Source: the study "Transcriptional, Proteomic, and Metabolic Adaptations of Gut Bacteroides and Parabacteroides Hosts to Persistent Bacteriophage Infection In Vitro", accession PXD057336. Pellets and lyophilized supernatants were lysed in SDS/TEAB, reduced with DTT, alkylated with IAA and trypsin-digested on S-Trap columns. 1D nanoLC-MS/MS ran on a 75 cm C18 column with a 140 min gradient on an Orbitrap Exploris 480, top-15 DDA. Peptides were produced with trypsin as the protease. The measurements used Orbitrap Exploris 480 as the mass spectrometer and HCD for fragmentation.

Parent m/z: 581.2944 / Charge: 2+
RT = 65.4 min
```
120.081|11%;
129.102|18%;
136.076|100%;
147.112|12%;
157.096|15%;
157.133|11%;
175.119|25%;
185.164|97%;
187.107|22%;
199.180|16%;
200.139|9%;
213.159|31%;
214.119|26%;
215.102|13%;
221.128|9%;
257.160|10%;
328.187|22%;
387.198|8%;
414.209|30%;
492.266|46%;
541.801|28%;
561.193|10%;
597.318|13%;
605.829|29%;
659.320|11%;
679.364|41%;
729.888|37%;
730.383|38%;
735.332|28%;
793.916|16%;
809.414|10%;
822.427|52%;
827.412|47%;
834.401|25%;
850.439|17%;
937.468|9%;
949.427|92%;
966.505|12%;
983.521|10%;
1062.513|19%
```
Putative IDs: {"VLDVC(cam)DALEK": "99%"}
Elemental formula: C49H84N12O18S
Calculated mass: 1160.5747 Da
Intensity explained: 32%
Cleavages seen: 5 of 9
Observed mass: 1160.574 Da
Order taken from the database: C5-E9
Marked peaks:
mz,ion
129.102,y_1-H2O
147.112,y_1
185.164,a_2
213.159,b_2
328.187,b_3
735.332,y_6
834.401,y_7
949.427,y_8
1062.513,y_9